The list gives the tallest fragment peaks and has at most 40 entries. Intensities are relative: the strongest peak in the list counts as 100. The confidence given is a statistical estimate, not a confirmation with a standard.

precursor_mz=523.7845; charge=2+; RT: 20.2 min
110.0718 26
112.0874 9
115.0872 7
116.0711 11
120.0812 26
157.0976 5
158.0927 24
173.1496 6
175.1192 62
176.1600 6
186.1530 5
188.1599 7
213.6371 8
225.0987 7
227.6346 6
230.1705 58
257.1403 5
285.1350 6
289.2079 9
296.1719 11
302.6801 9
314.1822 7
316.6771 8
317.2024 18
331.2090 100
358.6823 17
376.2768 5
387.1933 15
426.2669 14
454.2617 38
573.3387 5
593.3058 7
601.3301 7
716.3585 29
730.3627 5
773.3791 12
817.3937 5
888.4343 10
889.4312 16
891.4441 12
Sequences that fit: {"(tmt)-SHFDGVR": "99%"}
PTMs: a TMT 6/10/11-plex tag on the N-terminus | Chemical formula: C43[13C]4H72N13[15N]O13 | Precursor error: +3.5 ppm | Explained intensity: 78% | Bond coverage: 6 of 6 | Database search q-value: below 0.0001 | Species: Mus musculus
Ions assigned: {"110.0718": "Imm-H", "112.0874": "Imm-R-NH3", "120.0812": "Imm-F", "157.0976": "internal-GV", "158.0927": "y1-NH3", "175.1192": "y1", "230.1705": "cleaved tag", "257.1403": "internal-HF-CO", "285.1350": "internal-HF", "289.2079": "a1", "314.1822": "y3-NH3", "317.2024": "b1", "331.2090": "y3", "358.6823": "b4++", "387.1933": "b5++", "426.2669": "a2", "454.2617": "b2", "573.3387": "a3", "593.3058": "y5", "601.3301": "b3", "716.3585": "b4", "730.3627": "y6", "773.3791": "b5"}

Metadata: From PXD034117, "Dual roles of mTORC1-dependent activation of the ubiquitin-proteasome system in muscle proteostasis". This one is from Mus musculus. Sample details: material: skeletal muscle. The proteins had been digested by trypsin. Instrument: Q Exactive HF.